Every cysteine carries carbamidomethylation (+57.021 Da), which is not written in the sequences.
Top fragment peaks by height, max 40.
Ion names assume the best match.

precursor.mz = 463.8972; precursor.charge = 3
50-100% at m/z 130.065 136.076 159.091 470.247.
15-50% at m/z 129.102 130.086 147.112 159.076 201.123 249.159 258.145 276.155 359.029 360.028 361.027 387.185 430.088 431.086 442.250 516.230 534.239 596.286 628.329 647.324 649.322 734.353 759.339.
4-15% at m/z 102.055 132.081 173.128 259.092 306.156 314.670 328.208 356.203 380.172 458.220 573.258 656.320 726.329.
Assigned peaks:
m/z 147.112: y1+ +K
m/z 276.155: y2+ +E
m/z 534.239: y4+ +EE
m/z 647.324: y5+ +L
m/z 734.353: y6+ +S
m/z 356.203: b3+ +RQA
m/z 470.247: b4+ +N
m/z 656.320: b5+ +W
m/z 129.102: y1-H2O+
m/z 130.086: y1-NH3+
m/z 258.145: y2-H2O+
m/z 387.185: y3-H2O+
m/z 516.230: y4-H2O+
m/z 726.329: b6-NH3+
m/z 328.208: a3+
m/z 442.250: a4+
m/z 628.329: a5+
m/z 458.220: precursor-NH3+++
m/z 173.128: internal SL-CO
m/z 201.123: internal SL
m/z 259.092: internal EE
m/z 102.055: Imm-E
m/z 159.091: Imm-W
Possible sequences:
1. RQANWSLEEEK: 0.99
Elemental formula: C59H92N18O21
Matched intensity: 57%
Protein match: Abscission/NoCut checkpoint regulator (ZFYVE19, Q96K21)
Position in protein: 295-305
Residues whose order the peaks leave open: R1-A3

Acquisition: The sample is from Homo sapiens. Conditions of this sample: method: Q Exactive, LC-MS/MS. Cleaved with trypsin. The peptide ions were fragmented by HCD.